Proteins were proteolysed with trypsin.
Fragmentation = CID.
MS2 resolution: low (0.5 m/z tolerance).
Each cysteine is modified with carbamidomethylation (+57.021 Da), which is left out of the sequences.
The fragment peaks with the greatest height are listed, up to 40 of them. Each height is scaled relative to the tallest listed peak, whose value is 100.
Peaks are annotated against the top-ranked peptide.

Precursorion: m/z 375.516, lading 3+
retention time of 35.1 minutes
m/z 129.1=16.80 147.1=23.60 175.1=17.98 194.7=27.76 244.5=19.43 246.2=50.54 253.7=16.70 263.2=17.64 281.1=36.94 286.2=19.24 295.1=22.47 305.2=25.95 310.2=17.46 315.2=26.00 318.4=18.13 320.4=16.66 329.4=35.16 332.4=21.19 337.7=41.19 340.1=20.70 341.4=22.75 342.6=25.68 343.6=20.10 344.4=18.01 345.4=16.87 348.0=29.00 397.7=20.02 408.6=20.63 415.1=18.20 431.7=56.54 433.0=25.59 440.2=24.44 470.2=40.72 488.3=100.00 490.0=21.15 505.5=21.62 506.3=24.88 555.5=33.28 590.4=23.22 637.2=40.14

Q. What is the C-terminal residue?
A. That is lysine (K).

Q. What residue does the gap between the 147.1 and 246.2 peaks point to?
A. gap=99.1; residue=valine (V); residue mass=99.1

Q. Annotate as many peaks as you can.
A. y1 +K 147.1 | y2 +V 246.2 | y4 +LE 488.3 | y7++ +KDM 431.7 | y8++ +M(+15.99) 505.5 | b4 506.3 | b4++ 253.7 | b5 +M 637.2 | b7++ +LE 440.2 | b8++ +V 490.0 | y1-H2O 129.1 | y5++ or b5-H2O++ 310.2

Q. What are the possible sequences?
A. DM(+15.99)KDMLEVK
ID confidence: firm
Runners-up: n/a

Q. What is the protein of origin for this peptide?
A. ERC protein 2 (Erc2, Q6PH08, Mus musculus), residues 529 to 537; the same sequence is also encoded elsewhere (other genes: 1).

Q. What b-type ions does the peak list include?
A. b4, b5, b7 and b8.